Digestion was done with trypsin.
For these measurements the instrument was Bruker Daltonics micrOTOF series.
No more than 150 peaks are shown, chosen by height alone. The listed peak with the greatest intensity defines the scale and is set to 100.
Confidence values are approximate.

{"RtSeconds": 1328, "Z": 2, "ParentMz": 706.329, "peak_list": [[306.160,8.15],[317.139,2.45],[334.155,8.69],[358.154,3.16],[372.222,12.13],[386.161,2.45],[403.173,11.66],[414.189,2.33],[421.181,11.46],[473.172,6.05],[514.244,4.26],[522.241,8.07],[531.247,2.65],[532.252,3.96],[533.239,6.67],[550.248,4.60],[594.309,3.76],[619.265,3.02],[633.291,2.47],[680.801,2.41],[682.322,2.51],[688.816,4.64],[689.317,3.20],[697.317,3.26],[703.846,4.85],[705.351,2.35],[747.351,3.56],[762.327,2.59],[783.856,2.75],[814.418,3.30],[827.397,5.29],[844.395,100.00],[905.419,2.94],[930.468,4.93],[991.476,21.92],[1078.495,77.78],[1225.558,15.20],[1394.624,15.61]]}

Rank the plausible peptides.
WFSFPNTC[Carbamidomethyl]PQK
Confidence in the match: firm, 99%

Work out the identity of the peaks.
844.395 [y7], 1078.495 [y9], 991.476 [y8], 1225.558 [y10], 372.222 [y3], 403.173 [b3-H2O], 421.181 [b3], 334.155 [b2], 306.160 [a2], 550.248 [b4-H2O], 514.244 [y4-H2O], 532.252 [y4], 747.351 [y6], 697.317 [p-H2O++], 531.247 [y9-NH3++], 762.327 [b6-NH3], 633.291 [y5], 414.189 [y7-NH3++]

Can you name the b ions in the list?
b2 and b3.